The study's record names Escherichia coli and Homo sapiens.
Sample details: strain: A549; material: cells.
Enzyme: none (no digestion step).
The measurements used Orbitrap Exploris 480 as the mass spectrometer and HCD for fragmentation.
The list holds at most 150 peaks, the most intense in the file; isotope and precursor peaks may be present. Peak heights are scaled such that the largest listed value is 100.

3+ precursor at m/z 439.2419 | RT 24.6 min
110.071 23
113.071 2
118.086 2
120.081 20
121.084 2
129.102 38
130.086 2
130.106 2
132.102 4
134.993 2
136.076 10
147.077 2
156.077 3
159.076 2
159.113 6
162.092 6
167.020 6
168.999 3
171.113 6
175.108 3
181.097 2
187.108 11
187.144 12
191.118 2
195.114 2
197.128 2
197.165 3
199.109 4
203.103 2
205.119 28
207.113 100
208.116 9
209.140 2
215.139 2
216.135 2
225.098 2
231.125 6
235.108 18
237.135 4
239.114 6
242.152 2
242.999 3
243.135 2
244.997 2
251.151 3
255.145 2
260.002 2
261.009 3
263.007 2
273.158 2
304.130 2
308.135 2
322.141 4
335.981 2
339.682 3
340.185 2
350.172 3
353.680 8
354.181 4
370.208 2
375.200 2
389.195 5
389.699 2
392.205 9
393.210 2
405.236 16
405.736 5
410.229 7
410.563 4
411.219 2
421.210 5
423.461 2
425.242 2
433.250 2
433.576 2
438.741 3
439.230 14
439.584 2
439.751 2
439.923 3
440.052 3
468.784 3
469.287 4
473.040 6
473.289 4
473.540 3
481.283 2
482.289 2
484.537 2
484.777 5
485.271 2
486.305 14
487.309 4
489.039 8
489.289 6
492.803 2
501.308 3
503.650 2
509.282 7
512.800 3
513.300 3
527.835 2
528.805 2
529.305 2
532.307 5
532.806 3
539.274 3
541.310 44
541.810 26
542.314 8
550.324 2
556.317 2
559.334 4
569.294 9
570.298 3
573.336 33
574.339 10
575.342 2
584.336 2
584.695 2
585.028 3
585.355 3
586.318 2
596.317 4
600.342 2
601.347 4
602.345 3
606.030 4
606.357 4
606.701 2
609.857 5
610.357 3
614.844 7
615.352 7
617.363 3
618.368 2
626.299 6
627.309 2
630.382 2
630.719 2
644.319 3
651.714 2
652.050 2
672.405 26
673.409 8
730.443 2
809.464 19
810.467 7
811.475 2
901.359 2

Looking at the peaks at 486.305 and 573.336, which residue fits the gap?
gap=87.031; residue=serine (S); residue mass=87.032

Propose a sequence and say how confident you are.
SFGSKHVSPRTL [99%]

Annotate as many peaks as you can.
immonium H 110.07
immonium F 120.08
immonium F iso1 121.08
y1 132.10
internal VS-CO 159.11
internal VS 187.11
a2 207.11
a2 iso1 208.12
internal HV-CO 209.14
y2-H2O 215.14
internal SK 216.14
b2 235.11
internal HV 237.14
internal GSK-H2O 255.15
internal GSK 273.16
y7++ 405.24
y7++ iso1 405.74
y11+++ 410.23
y11+++ iso1 410.56
y8++ 469.29
y4 486.31
y4 iso1 487.31
y9++ 512.80
y9++ iso1 513.30
y10-H2O++ 532.31
y10-H2O++ iso1 532.81
y10++ 541.31
y10++ iso1 541.81
y10++ iso2 542.31
y5 573.34
y5 iso1 574.34
y5 iso2 575.34
y11++ 614.84
y11++ iso1 615.35
b6 644.32
y6 672.41
y6 iso1 673.41
y7 809.46
y7 iso1 810.47
y7 iso2 811.48